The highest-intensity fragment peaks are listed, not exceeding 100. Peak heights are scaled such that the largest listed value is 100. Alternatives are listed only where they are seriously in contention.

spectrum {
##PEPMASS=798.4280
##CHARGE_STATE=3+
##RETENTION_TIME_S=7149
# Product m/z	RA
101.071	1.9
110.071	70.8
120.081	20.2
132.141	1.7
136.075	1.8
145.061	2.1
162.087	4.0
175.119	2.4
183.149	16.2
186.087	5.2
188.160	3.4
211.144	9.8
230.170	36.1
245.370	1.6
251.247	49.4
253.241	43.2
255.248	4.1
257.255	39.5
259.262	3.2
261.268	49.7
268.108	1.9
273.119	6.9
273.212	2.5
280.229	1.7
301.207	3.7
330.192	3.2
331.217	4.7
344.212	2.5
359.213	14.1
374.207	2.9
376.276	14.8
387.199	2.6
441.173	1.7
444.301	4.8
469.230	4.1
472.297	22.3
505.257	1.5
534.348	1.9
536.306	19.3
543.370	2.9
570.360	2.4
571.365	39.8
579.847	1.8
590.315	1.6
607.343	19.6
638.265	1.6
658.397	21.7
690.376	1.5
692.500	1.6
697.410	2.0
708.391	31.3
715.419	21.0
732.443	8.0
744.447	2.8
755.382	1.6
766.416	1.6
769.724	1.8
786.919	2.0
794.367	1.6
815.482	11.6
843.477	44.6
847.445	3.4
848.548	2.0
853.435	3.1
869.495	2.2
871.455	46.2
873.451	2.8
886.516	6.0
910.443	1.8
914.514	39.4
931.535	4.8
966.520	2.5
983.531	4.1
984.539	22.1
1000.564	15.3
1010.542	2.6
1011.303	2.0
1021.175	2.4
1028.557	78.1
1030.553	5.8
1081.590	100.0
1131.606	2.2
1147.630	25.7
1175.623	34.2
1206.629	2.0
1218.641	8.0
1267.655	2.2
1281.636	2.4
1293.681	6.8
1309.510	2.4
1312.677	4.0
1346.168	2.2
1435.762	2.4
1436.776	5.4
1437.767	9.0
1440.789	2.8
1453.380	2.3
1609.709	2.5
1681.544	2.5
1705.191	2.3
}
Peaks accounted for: 376.28 -> y1, 536.31 -> y2, 607.34 -> y3, 708.39 -> y4, 871.46 -> y5, 984.54 -> y6, 1081.59 -> y7, 1218.64 -> y8, 359.21 -> b1, 472.30 -> b2, 571.37 -> b3, 658.40 -> b4, 715.42 -> b5, 843.48 -> b6, 914.51 -> b7, 1028.56 -> b8, 1175.62 -> b9, 1312.68 -> b10, 590.32 -> y3-NH3, 690.38 -> y4-H2O, 966.52 -> y6-H2O, 697.41 -> b5-H2O, 1010.54 -> b8-H2O, 331.22 -> a1, 444.30 -> a2, 543.37 -> a3, 815.48 -> a6, 886.52 -> a7, 1000.56 -> a8, 1147.63 -> a9, 145.06 -> internal-SG, 183.15 -> internal-PI-CO, 186.09 -> internal-GQ, 211.14 -> internal-PI, 273.12 -> internal-SGQ, 374.21 -> internal-PIY, 101.07 -> immonium Q, 110.07 -> immonium H, 120.08 -> immonium F, 136.08 -> immonium Y, 230.17 -> whole tag
Hits:
* [TMT6plex]-ELVSGQANFHPIYTAC[Carbamidomethyl]K[TMT6plex] (prob. 99%)
Modifications: a TMT 6/10/11-plex tag on the N-terminus, carbamidomethylation on C16 and a TMT 6/10/11-plex tag on K17
Error: +0.3 ppm
Intensity explained: 71%
Bond coverage: 16 of 16
Neutral mass: 2392.262 Da
Order not shown by the fragments: none

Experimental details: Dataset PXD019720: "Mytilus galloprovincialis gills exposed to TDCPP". Sample organism: Mytilus galloprovincialis. Recorded for this sample: run type: fraction series; material: gills; mixed conditions: control, solvent control (acetone) and TDCPP 10 µg/L at 7 and 28 days; extract: high pH reversed-phase peptide fraction; fraction: fraction 6. The digestion used trypsin. Acquisition was done on LTQ Orbitrap Elite.